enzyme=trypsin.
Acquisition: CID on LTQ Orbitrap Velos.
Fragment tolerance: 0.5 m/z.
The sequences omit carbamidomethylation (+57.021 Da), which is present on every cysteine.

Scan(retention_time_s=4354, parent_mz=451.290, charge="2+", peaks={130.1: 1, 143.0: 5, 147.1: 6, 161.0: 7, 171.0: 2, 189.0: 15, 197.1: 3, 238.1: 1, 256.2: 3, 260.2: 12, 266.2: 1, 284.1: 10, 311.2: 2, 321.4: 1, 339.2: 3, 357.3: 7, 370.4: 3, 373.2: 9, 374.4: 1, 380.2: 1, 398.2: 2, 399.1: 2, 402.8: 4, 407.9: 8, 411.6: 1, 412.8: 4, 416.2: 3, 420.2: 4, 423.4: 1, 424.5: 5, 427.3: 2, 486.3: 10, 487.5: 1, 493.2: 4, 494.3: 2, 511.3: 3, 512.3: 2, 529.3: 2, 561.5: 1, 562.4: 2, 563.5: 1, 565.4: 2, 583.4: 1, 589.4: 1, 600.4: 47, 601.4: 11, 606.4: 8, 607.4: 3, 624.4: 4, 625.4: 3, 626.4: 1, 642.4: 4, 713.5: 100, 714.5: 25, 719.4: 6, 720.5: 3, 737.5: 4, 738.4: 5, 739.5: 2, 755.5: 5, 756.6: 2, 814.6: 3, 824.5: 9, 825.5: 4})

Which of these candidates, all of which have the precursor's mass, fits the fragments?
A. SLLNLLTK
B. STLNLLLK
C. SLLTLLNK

Option B, STLNLLLK. Ion matches (b and y): 5 for A, 14 for B and 6 for C.

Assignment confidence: 99%
Labelled peaks:
147.1 → y_1
260.2 → y_2
373.2 → y_3
486.3 → y_4
600.4 → y_5
713.5 → y_6
357.3 → y_6(2+)
814.6 → y_7
189.0 → b_2
416.2 → b_4
642.4 → b_6
755.5 → b_7
171.0 → b_2-H2O
284.1 → b_3-H2O
398.2 → b_4-H2O
511.3 → b_5-H2O
624.4 → b_6-H2O
738.4 → b_7-NH3
161.0 → a_2
374.4 → y_3 M+1
487.5 → y_4 M+1
601.4 → y_5 M+1
714.5 → y_6 M+1
739.5 → b_7-NH3 M+1
756.6 → b_7 M+1